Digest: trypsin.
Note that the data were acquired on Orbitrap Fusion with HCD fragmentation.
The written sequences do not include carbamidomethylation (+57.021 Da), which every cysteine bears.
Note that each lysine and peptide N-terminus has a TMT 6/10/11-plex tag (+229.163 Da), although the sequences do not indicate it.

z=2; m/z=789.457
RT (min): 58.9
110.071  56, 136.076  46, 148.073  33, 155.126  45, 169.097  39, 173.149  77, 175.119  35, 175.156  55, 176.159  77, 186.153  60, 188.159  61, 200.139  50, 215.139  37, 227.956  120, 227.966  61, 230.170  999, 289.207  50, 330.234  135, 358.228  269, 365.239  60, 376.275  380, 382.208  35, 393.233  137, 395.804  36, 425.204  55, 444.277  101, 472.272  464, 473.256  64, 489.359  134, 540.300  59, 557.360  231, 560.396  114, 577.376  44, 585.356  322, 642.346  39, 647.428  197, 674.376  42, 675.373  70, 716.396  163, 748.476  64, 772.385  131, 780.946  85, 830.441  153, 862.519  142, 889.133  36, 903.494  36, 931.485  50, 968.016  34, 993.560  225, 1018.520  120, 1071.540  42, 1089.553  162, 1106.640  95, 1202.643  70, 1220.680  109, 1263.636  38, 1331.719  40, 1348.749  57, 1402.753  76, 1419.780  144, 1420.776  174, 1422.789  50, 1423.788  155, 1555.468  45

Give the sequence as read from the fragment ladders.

From precursor m/z 789.457 and charge 2+, the neutral mass comes to 1576.899 Da.

We read the y series from the C-terminus, starting from water plus a proton (19.018):
y1 376.275: +357.257 = K(+229.16)
y2 489.359: +113.084 = L/I
y3 560.396: +71.037 = A
y4 647.428: +87.032 = S
y5 748.476: +101.048 = T
y6 862.519: +114.043 = N
y7 993.560: +131.041 = M
y8 1106.640: +113.080 = L/I
y9 1220.680: +114.040 = N
Subtract the last y ion from the whole peptide (MH+): 357.23 = Q with the terminal +229.16

The b ladder begins at 1.007 (a proton) and is read from the N-terminus:
b1 358.228: +357.221 = Q with the terminal +229.16
b2 472.272: +114.044 = N
b3 585.356: +113.084 = L/I
b4 716.396: +131.040 = M
b5 830.441: +114.045 = N
b6 931.485: +101.044 = T
b7 1018.520: +87.035 = S
b8 1089.553: +71.033 = A
b9 1202.643: +113.090 = L/I
Delta mass, final b ion to full peptide (MH+ minus water): 357.25 = K(+229.16)

Calculated mass 1576.901 Da; matched peptide QNIMNTSALK. The steps do not tell L from I, so the letters chosen there are not shown by the ladders.

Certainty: very high, 99%
Fragment ions: whole tag at 230.170, a1 at 330.234, b1 at 358.228, y1 at 376.275, a2 at 444.277, b2 at 472.272, y2 at 489.359, a3 at 557.360, y3 at 560.396, b3 at 585.356, y4 at 647.428, b4 at 716.396, y5 at 748.476, p-NH3²⁺ at 780.946, b5 at 830.441, y6 at 862.519, a6 at 903.494, b6 at 931.485, y7 at 993.560, b7 at 1018.520, b8-H2O at 1071.540, b8 at 1089.553, y8 at 1106.640, b9 at 1202.643, y9 at 1220.680